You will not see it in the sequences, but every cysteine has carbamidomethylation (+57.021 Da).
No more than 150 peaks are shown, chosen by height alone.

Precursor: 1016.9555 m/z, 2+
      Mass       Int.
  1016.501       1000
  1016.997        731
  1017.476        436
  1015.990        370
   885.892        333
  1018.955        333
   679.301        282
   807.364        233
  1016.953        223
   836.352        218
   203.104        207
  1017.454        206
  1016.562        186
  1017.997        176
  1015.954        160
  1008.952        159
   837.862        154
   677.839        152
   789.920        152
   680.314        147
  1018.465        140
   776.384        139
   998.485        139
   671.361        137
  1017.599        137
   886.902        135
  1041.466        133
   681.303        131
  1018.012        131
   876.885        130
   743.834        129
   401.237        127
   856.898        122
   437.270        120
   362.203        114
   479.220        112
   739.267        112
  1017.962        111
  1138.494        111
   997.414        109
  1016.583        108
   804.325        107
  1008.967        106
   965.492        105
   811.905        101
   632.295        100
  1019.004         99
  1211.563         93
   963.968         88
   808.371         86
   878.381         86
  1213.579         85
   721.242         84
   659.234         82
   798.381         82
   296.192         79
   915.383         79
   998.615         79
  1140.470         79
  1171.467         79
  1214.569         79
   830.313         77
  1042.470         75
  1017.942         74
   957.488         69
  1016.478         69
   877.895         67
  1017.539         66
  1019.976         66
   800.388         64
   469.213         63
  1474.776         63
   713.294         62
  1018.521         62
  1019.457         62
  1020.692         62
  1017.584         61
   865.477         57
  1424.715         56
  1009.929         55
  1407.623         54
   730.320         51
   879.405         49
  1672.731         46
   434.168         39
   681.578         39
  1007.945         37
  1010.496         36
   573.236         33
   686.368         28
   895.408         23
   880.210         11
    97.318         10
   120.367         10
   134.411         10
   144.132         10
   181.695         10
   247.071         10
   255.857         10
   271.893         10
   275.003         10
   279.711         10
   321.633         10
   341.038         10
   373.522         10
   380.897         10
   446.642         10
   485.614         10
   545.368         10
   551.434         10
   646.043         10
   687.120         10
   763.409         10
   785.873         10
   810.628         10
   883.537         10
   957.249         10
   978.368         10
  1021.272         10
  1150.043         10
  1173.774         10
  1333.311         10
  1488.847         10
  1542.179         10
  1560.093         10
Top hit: VYVADNCGLYAQAEMSNK (confidence 90%)
PTMs: only the fixed ones
Elemental formula: C86H133N23O30S2
Monoisotopic mass: 2031.9030 Da
Error: -3.2 ppm
Explained intensity: 21%
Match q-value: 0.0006
Source protein: rRNA methyltransferase 3, mitochondrial (MRM3, Q9HC36)
Organism: Homo sapiens
Observed mass: 2031.896 Da
Identified fragments:
m/z 479.220: y_4
m/z 679.301: y_6
m/z 807.364: y_7
m/z 878.381: y_8
m/z 1041.466: y_9
m/z 1211.563: y_11
m/z 836.352: y_15^2+
m/z 885.892: y_16^2+
m/z 362.203: b_3
m/z 876.885: y_16-H2O^2+
m/z 804.325: b_7-H2O
m/z 1138.494: b_10-NH3
m/z 1407.623: b_13-H2O
m/z 1007.945: precursor-H2O^2+
m/z 1016.953: precursor^2+
m/z 808.371: y_7 iso1
m/z 1017.454: precursor^2+ iso1
m/z 1042.470: y_9 iso1

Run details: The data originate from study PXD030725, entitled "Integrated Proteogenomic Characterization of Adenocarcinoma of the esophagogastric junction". Source species: Homo sapiens. The sample: material: esophagogastric junction tissue. Protease for the digest: trypsin. Instrument: autoflex.